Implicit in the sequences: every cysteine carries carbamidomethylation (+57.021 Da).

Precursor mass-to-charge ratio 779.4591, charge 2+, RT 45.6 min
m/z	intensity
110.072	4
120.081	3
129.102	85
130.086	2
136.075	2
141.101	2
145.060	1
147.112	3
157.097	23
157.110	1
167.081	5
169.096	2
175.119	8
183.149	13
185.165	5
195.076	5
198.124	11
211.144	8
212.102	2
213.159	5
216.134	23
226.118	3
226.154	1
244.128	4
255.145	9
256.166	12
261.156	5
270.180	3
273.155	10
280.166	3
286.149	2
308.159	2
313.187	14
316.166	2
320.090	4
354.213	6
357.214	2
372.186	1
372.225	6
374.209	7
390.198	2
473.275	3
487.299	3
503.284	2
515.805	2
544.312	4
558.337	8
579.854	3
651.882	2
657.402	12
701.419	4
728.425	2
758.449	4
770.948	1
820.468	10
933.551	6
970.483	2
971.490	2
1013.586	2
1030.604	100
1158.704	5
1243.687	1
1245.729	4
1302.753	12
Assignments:
mz,ion
1030.604,y9
129.102,a1
216.134,int(SK)
157.097,b1
313.187,b3
183.149,int(PL-CO)
1302.753,y12
256.166,b2
657.402,y6
198.124,int(SK-H2O)
820.468,y7
273.155,int(GSK)
255.145,int(GSK-H2O)
175.119,y1
211.144,int(PL)
558.337,y5
374.209,int(PLY)
933.551,y8
372.225,int(VGSK)
1158.704,y10
244.128,int(VGS)
701.419,y13^2
544.312,int(PLYVA)
1245.729,y11
487.299,y4
473.275,int(PLYV)
226.118,int(VGS-H2O)
579.854,y10^2
651.882,y12^2
1013.586,y9-NH3
515.805,y9^2
286.149,y2-NH3
136.075,immonium Y
226.154,int(KP)
770.948,parent-NH3^2
157.110,y1-H2O
145.060,int(GS)
Sequence: [Carbamyl]-IVGSKPLYVALAQR
Estimated probability: 99%
Monoisotopic mass: 1556.9039 Da
Matched intensity: 84%
Bonds covered: 11 of 13
Protein: Polyadenylate-binding protein 4 (PABPC4, Q13310)
Location: 357-370
Neutral mass: 1556.904 Da
Stretches of unproven order: L11-Q13

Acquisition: Origin (species): Homo sapiens. Conditions of this sample: material: lung tissue; clinical group: lung squamous cell carcinoma tumor; method: label-free LC-MS/MS, Q Exactive, basic reversed-phase fractionation; fraction: bRPLC fraction 06. The proteins were cleaved with trypsin. Peptides were fragmented with HCD.